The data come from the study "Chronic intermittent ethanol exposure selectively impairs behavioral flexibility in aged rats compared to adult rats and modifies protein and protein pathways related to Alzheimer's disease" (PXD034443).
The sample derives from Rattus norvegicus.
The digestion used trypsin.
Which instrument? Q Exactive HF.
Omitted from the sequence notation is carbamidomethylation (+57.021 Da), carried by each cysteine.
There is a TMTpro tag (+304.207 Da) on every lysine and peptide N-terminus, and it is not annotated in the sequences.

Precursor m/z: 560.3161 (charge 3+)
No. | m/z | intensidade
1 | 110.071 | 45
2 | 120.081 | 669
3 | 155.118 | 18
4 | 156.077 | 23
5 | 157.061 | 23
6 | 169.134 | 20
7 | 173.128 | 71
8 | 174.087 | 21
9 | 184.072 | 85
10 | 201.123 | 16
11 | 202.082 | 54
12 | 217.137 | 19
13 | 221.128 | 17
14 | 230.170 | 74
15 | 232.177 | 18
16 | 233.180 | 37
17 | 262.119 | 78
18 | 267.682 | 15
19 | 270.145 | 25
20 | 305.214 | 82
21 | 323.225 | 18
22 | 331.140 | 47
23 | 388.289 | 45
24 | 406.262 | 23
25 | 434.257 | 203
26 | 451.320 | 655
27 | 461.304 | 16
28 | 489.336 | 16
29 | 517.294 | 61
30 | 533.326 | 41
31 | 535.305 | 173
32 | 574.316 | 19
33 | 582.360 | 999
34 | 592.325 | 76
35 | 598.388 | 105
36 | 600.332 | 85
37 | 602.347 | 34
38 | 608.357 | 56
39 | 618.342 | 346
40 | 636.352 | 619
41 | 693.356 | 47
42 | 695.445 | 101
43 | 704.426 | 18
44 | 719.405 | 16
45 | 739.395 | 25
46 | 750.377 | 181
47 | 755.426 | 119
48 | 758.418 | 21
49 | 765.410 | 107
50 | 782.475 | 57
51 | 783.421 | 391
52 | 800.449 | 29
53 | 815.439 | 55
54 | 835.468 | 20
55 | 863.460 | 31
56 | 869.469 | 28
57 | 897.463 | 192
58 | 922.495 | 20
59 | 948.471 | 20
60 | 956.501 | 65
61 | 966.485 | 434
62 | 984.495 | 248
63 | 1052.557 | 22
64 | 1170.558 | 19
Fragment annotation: {"582.360": "y2", "120.081": "immonium F", "451.320": "y1", "636.352": "b3", "966.485": "b6-H2O", "783.421": "b4", "618.342": "b3-H2O", "984.495": "b6", "434.257": "b1", "897.463": "b5", "535.305": "b2", "755.426": "a4", "765.410": "b4-H2O", "695.445": "y3", "184.072": "internal NS-H2O", "305.214": "intact tag", "262.119": "internal FN", "173.128": "internal SI-CO", "956.501": "a6", "517.294": "b2-H2O", "782.475": "y4", "608.357": "a3", "202.082": "internal NS", "869.469": "a5", "406.262": "a1", "174.087": "internal NS-CO", "201.123": "internal SI"}
Putative peptide: ETTFNSIMK 99%
Mods: only the fixed ones | Formula: C62[13C]14H125N13[15N]4O22S | Calculated mass: 1677.9257 Da | Mass error: +0.5 ppm | Share of listed intensity explained: 81% | Backbone bonds with an ion: 8 of 8